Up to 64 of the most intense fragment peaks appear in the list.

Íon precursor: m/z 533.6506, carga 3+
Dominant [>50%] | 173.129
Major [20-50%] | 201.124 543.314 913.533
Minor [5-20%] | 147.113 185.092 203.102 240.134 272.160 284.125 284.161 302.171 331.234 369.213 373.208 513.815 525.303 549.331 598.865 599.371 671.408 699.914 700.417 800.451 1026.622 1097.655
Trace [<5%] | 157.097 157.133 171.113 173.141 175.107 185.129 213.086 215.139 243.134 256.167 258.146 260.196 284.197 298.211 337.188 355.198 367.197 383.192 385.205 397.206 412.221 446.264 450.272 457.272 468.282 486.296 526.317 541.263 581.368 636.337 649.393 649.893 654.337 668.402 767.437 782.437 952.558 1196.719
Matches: {"SLTTVALLEKPDALK": "99%"}
Mods: none | Monoisotopic mass: 1597.9291 Da | Bonds covered: 13 of 14 | Protein: Hypoxanthine phosphoribosyltransferase (B9G79_03265, A0A1Z3N5I3) | Location: 121-135 | Protein's organism: Bdellovibrio bacteriovorus | Observed mass: 1597.930 Da
Peak identities: a2+ 173.129, y5+ 543.314, y8+ 913.533, b2+ 201.124, y7+ 800.451, y6+ 671.408, b3-H2O+ 284.161, y10+ 1097.655, y9+ 1026.622, PD-CO internal 185.092, TTVA internal 373.208, y10++ 549.331, y1+ 147.113, b3+ 302.171, TT internal 203.102, PDA internal 284.125, y13++ iso1 700.417, y11++ iso1 599.371, y5++ 272.160, y11++ 598.865, y5-H2O+ 525.303, y13++ 699.914, EK-H2O internal 240.134, y3+ 331.234, y9++ 513.815, y11+ 1196.719, PDAL internal 397.206, y7-H2O+ 782.437, TT-CO internal 175.107, y12++ iso1 649.893, y8++ 457.272, LEKP internal 468.282, y12++ 649.393, VAL internal 284.197, VA internal 171.113, EKP internal 355.198, AL internal 185.129, AL-CO internal 157.133, y4+ 446.264, y2+ 260.196, LT internal 215.139, PD internal 213.086, EKP-H2O internal 337.188, b7-H2O+ 668.402, KPDA internal 412.221, ALL internal 298.211, LE internal 243.134, b4-H2O+ 385.205, EK internal 258.146

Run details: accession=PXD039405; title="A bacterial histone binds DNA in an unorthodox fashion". Recorded for this sample: organism: Bdellovibrio bacteriovorus; material: cells; extract: whole cell extract; method: Q Exactive, HCD, 120 min gradient. Cleavage enzyme: trypsin. Spectra were acquired by HCD fragmentation.